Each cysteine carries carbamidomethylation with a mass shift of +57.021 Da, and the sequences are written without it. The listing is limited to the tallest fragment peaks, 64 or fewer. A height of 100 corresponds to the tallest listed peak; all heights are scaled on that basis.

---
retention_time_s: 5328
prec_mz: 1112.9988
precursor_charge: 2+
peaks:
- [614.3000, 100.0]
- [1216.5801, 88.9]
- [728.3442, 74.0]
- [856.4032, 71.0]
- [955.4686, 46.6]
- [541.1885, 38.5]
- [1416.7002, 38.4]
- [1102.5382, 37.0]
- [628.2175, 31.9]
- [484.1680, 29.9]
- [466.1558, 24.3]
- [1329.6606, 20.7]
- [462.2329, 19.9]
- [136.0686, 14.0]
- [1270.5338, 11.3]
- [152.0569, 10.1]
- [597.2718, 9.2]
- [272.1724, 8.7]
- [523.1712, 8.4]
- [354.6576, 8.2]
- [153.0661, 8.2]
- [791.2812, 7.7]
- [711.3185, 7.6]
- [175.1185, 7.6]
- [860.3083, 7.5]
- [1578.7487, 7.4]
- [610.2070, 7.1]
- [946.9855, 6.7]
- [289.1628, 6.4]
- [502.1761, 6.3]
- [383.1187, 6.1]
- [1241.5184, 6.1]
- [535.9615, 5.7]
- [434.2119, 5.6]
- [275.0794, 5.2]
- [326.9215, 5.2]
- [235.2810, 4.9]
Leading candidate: [Gln->pyro-Glu]-QDSSTGSYSINFVQNPNNNR
Certainty: near certain
PTMs: cyclisation to pyroglutamate on the N-terminus; Formula: C92H137N29O36; Calculated monoisotopic mass: 2223.9781 Da; Explained intensity: 82%; Bonds covered: 11 of 19; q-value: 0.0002; Measured neutral mass: 2223.983 Da
Fragment assignments: 175.1185 y(1) | 289.1628 y(2) | 614.3000 y(5) | 728.3442 y(6) | 856.4032 y(7) | 955.4686 y(8) | 1102.5382 y(9) | 1216.5801 y(10) | 1329.6606 y(11) | 1416.7002 y(12) | 502.1761 b(5) | 1270.5338 b(12) | 597.2718 y(5)-NH3 | 711.3185 y(6)-NH3 | 383.1187 b(4)-H2O | 484.1680 b(5)-H2O | 541.1885 b(6)-H2O | 628.2175 b(7)-H2O | 791.2812 b(8)-H2O | 462.2329 internal-SINF

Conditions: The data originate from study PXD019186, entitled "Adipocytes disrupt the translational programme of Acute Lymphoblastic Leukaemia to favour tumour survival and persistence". Species of origin: Homo sapiens. Sample details: strain: Nalm-6; material: leukaemia cells isolated from co-culture; health: acute lymphoblastic leukaemia; medium: RPMI 1640 with 10% FBS; extract: phosphopeptides (TiO2 enrichment). Digestion enzyme: trypsin. The spectra were recorded on Q Exactive.